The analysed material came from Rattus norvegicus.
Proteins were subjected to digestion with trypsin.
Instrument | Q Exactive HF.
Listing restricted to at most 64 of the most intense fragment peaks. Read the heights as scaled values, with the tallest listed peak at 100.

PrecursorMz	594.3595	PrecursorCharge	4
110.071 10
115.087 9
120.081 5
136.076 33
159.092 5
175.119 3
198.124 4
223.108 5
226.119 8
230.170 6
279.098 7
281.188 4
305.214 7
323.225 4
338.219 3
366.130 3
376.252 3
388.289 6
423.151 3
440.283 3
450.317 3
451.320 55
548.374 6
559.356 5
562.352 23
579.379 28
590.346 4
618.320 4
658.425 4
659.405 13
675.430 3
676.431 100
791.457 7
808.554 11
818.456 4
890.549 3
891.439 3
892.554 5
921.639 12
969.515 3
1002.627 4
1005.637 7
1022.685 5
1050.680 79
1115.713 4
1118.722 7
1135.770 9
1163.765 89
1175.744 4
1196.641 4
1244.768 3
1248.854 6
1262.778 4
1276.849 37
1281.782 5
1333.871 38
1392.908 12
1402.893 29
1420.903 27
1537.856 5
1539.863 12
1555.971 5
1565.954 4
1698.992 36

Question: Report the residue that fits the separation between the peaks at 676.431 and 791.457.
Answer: The gap equals 115.026 and corresponds to aspartate (D), which has a residue mass of 115.027.

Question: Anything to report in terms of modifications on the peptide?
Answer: Yes. To be listed: a TMTpro tag on the N-terminus, a TMTpro tag on K2 and a TMTpro tag on K13.

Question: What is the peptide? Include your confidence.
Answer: [TMTpro]-AK[TMTpro]IELLGSYDPQK[TMTpro] (firm, 99%)

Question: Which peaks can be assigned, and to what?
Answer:
y1 451.320
y2 579.379
y3 676.431
y4 791.457
b1 376.252
b2 808.554
b3 921.639
b4 1050.680
b5 1163.765
b6 1276.849
b7 1333.871
b8 1420.903
b10 1698.992
y2-NH3 562.352
y3-H2O 658.425
y3-NH3 659.405
b8-H2O 1402.893
b9-H2O 1565.954
a4 1022.685
a5 1135.770
a6 1248.854
a8 1392.908
int. PQ-CO 198.124
int. PQ 226.119
int. YD 279.098
int. SYD 366.130
int. GSYD 423.151
immonium Y 136.076
whole tag 305.214